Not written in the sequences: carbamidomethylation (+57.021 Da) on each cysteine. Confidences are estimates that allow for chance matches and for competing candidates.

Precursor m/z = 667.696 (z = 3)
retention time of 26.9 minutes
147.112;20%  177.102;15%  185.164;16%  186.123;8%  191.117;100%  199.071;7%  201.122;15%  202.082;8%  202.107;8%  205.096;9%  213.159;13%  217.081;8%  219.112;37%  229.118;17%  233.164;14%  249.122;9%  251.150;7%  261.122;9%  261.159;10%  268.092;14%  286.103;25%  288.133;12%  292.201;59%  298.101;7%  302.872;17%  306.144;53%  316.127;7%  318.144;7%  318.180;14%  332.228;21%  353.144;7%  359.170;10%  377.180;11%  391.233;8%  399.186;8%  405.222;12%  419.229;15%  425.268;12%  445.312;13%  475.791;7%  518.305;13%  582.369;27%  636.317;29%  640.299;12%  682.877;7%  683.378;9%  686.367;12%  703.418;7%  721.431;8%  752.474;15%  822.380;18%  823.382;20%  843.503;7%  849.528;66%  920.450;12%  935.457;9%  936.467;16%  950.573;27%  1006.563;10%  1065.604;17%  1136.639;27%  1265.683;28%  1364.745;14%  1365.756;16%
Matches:
  AFTGFIVEADTPGIHIGKK, probability 99%
Modified residues: none | Elemental formula: C93H145N23O26 | Cleavages seen: 13 of 18 | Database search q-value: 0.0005 | Observed mass: 2000.066 Da | Order not fixed by the main ion series: A1-F2, T3-G4, F5-I6, G13-I14, G17-K18
Matched peaks: 147.112: y1 | 332.228: y3 | 445.312: y4 | 582.369: y5 | 752.474: y7 | 849.528: y8 | 425.268: y8^2 | 950.573: y9 | 475.791: y9^2 | 1065.604: y10 | 1136.639: y11 | 1265.683: y12 | 1364.745: y13 | 682.877: y13^2 | 219.112: b2 | 377.180: b4 | 359.170: b4-18 | 191.117: a2 | 177.102: GF-28 internal | 185.164: IV-28 internal | 186.123: GK internal | 199.071: DT-18 internal | 201.122: VE-28 internal | 205.096: GF internal | 213.159: IV internal | 217.081: DT internal | 229.118: VE internal | 233.164: FI-28 internal | 249.122: FT internal | 251.150: IH internal | 261.159: FI internal | 288.133: FTG-18 internal | 306.144: FTG internal | 318.180: GFI internal | 405.222: PGIH internal | 419.229: TGFI internal | 518.305: PGIHI internal | 683.378: y13^2+i | 1365.756: y13+i

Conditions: Sample source (organism): Mus musculus. Conditions of this sample: genotype: wild type; treatment: IgG control pull-down. enzyme=trypsin. MS2 spectra: HCD, acquired on Q Exactive.